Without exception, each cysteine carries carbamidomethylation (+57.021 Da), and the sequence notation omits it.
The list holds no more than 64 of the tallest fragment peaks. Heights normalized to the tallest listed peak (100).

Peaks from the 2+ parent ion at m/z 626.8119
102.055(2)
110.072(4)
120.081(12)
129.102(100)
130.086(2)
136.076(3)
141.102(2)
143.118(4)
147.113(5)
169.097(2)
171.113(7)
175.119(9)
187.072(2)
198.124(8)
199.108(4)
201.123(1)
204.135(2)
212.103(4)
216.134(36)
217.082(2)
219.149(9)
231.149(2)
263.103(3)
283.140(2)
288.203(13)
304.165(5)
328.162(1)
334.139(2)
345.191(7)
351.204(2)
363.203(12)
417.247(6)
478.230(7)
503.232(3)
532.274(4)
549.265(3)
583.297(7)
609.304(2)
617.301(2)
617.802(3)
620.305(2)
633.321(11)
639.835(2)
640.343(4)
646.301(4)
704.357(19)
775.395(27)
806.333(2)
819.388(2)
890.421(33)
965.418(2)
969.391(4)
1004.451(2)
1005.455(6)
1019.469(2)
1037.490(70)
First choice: SKFDAATDEIR [0.50] or SKFDAATDELR [0.50]
Neutral mass: 1251.609 Da
Fragment ions (top candidate):
- 102.055: immonium E
- 120.081: immonium F
- 175.119: y1
- 187.072: int DA
- 198.124: b2-H2O
- 199.108: b2-NH3
- 216.134: b2
- 217.082: int TD
- 263.103: int FD
- 288.203: y2
- 334.139: int FDA
- 345.191: b3-H2O
- 363.203: b3
- 417.247: y3
- 478.230: b4
- 532.274: y4
- 549.265: b5
- 583.297: y10++
- 617.802: parent-H2O++
- 620.305: b6
- 633.321: y5
- 704.357: y6
- 775.395: y7
- 890.421: y8
- 965.418: b9
- 1037.490: y9
Likely interfering peptide: NPAYCPDMAGR/2 at m/z 626.26, with b2 212.103, b3 283.140, y6 646.301, y7 806.333, y8 969.391

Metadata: The sample analysed here came from Methylocystis hydrogenophila. The sample: strain: SC2; material: cells. Digestion was done with trypsin. The spectra were recorded on Q Exactive.